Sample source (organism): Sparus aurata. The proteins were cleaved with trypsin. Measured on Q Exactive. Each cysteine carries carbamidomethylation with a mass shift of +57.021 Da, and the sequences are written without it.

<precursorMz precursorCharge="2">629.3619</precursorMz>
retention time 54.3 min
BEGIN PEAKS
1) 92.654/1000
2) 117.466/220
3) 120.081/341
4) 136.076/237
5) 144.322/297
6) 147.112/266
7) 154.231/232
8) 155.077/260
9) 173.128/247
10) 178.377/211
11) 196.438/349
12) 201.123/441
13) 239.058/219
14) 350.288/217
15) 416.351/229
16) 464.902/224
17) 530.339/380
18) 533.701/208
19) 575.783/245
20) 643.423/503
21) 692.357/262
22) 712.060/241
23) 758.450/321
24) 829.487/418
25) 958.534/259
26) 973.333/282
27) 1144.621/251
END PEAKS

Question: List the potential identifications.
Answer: LSVEADIGGLKR
Assignment confidence: 0.99

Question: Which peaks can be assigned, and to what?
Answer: 173.13 is a2, 201.12 is b2, 530.34 is y5, 643.42 is y6, 758.45 is y7, 829.49 is y8, 958.53 is y9, 1144.62 is y11

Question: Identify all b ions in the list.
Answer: b2.

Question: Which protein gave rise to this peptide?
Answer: Keratin, type I cytoskeletal 13-like (LOC115575999, A0A671WD09), residues 183 to 194.

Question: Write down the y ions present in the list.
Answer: y5, y6, y7, y8, y9 and y11.

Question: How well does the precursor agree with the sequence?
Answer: m/z (calc) = 629.3617; error = +0.3 ppm.